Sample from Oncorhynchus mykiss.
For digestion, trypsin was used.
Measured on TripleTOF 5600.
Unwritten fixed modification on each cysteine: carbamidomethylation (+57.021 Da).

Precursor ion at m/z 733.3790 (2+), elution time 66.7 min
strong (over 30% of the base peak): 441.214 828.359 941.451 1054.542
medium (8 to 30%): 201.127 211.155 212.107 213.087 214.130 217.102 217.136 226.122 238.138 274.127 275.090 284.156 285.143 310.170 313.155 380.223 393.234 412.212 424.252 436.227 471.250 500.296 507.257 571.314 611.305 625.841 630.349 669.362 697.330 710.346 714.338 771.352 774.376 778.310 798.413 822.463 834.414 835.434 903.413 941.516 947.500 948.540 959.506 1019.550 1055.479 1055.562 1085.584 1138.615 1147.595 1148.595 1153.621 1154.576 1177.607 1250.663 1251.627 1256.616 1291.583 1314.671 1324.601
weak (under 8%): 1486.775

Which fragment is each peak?
1054.542 is y8, 941.451 is y7, 441.214 is y3, 828.359 is y6, 310.170 is y2, 313.155 is b4, 714.338 is y5, 669.362 is y11^2+, 625.841 is y10^2+, 1153.621 is y9, 1250.663 is y10, 412.212 is b5

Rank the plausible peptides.
AGSPVLLNCLMYK
Probability: 99%

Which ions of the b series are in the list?
b4 and b5.

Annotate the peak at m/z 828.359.
What appears at m/z 828.359 is y6, namely the last 6 residues (NCLMYK), charge 1+.

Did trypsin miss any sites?
Count: 0.

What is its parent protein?
Dolichyl-diphosphooligosaccharide--protein glycosyltransferase subunit STT3B (LOC110496034, A0A8C7VXL2), residues 689 to 701; it is shared, with other genes numbering 3.